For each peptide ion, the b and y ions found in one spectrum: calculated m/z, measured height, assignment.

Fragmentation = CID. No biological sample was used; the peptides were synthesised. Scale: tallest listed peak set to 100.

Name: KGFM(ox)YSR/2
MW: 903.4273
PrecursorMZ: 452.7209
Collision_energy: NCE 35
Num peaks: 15
175.119 16 y1
186.124 1 b2
262.151 3 y2
286.628 1 y4++
322.149 2 b5++
333.192 24 b3
360.163 2 y5++
365.665 35 b6++
425.214 100 y3
480.228 2 b4
572.250 35 y4
643.291 1 b5
719.318 2 y5
730.323 16 b6
776.340 14 y6

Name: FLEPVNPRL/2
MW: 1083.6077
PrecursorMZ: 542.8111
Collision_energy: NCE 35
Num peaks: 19
261.160 38 b2
288.203 1 y2
299.687 1 y5++
348.214 6 y6++
385.256 16 y3
390.202 39 b3
412.735 21 y7++
469.277 1 y8++
477.264 4 b8++
487.255 1 b4
499.299 8 y4
586.324 3 b5
598.367 2 y5
695.420 100 y6
700.366 5 b6
797.419 1 b7
824.462 32 y7
937.547 1 y8
953.520 1 b8

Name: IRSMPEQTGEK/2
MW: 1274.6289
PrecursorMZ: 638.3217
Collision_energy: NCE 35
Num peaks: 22
270.192 12 b2
276.155 6 y2
333.177 19 y3
357.224 11 b3
434.225 40 y4
460.213 14 y8++
472.237 7 b8++
488.265 67 b4
503.729 1 y9++
562.283 32 y5
565.269 19 b10++
581.780 26 y10++
585.318 17 b5
691.326 3 y6
714.360 69 b6
788.378 63 y7
842.419 64 b7
919.419 9 y8
943.467 37 b8
1000.488 41 b9
1006.451 64 y9
1129.531 100 b10

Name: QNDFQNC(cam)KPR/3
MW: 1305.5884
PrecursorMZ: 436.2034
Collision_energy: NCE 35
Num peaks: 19
175.119 1 y1
200.637 2 y3++
243.109 3 b2
272.172 8 y2
280.652 17 y4++
337.674 63 y5++
358.136 8 b3
400.267 8 y3
401.703 100 y6++
475.237 57 y7++
505.204 2 b4
532.751 68 y8++
560.297 4 y4
566.746 1 b9++
589.772 9 y9++
674.340 1 y5
747.306 1 b6
907.336 1 b7
949.467 1 y7

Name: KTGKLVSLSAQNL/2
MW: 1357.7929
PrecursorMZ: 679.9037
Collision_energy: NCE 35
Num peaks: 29
230.150 2 b2
246.145 8 y2
287.171 5 b3
314.213 2 b6++
374.203 7 y3
414.271 1 b8++
415.266 10 b4
445.241 5 y4
493.306 4 b10++
528.350 10 b5
532.273 14 y5
557.335 18 b11++
565.332 5 y11++
614.356 100 b12++
615.856 10 y12++
627.419 63 b6
645.357 8 y6
714.451 14 b7
732.389 28 y7
827.535 55 b8
831.457 7 y8
914.567 19 b9
944.541 5 y9
985.604 24 b10
1072.636 1 y10
1113.663 32 b11
1129.658 9 y11
1227.706 1 b12
1230.705 15 y12

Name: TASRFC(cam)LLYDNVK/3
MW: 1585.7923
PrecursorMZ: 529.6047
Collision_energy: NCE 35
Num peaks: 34
147.113 1 y1
173.092 4 b2
208.616 1 b4++
238.129 1 y4++
246.181 1 y2
260.124 1 b3
282.150 1 b5++
319.661 3 y5++
360.224 2 y3
362.166 5 b6++
376.203 10 y6++
416.225 2 b4
418.708 18 b7++
432.745 2 y7++
475.250 26 b8++
475.251 26 y4
512.760 3 y8++
556.781 3 b9++
563.294 1 b5
586.294 1 y9++
614.295 1 b10++
638.314 56 y5
664.345 3 y10++
671.316 1 b11++
707.861 100 y11++
720.851 3 b12++
723.324 4 b6
743.380 7 y12++
751.398 20 y6
836.408 10 b7
864.483 4 y7
949.492 2 b8
1024.513 1 y8
1171.582 1 y9

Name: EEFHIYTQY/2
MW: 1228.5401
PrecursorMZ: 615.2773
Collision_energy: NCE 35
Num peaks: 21
182.081 20 y1
259.092 3 b2
272.114 1 b4++
310.140 21 y2
406.161 10 b3
410.187 2 b6++
411.187 39 y3
460.711 11 b7++
486.235 1 y7++
524.740 100 b8++
543.220 7 b4
550.756 1 y8++
574.251 16 y4
656.304 22 b5
687.335 5 y5
819.367 67 b6
824.394 3 y6
920.415 44 b7
971.462 7 y7
1048.473 75 b8
1100.505 1 y8

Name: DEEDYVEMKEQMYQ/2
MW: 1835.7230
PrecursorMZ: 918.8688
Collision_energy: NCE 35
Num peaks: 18
310.140 20 y2
374.119 8 b3
441.180 14 y3
479.212 2 y7++
489.146 13 b4
569.239 9 y4
570.232 11 b9++
593.268 4 y9++
652.210 28 b5
698.281 15 y5
698.782 15 b11++
732.313 9 y11++
751.278 49 b6
764.303 40 b12++
826.376 71 y6
845.834 100 b13++
861.355 18 y13++
880.321 58 b7

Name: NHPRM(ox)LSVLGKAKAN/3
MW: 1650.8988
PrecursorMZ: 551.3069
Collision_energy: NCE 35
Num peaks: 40
202.119 1 y4++
204.098 1 y2
252.109 22 b2
253.135 3 b4++
266.166 1 y5++
294.677 2 y6++
326.653 1 b5++
332.193 3 y3
349.162 2 b3
351.219 9 y7++
383.195 4 b6++
400.753 3 y8++
403.230 8 y4
426.711 13 b7++
444.269 6 y9++
476.245 35 b8++
500.811 5 y10++
505.263 4 b4
531.325 7 y5
532.787 56 b9++
561.298 4 b10++
574.329 1 y11++
588.346 25 y6
625.345 7 b11++
652.298 3 b5
652.379 3 y12++
660.864 9 b12++
700.906 100 y13++
701.430 100 y7
724.911 7 b13++
760.430 10 b14++
765.382 2 b6
769.435 4 y14++
800.499 5 y8
852.414 2 b7
887.531 3 y9
951.483 5 b8
1000.615 1 y10
1064.567 1 b9
1121.588 1 b10

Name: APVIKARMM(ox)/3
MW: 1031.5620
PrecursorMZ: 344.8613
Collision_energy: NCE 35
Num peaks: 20
166.053 3 y1
169.097 11 b2
227.101 1 y3++
255.176 1 b5++
262.620 1 y4++
268.166 2 b3
297.094 1 y2
326.667 3 y5++
368.745 1 b7++
381.250 1 b4
383.209 11 y6++
432.743 81 y7++
434.265 12 b8++
453.195 1 y3
481.270 100 y8++
509.345 1 b5
524.232 2 y4
652.327 1 y5
765.411 1 y6
864.479 1 y7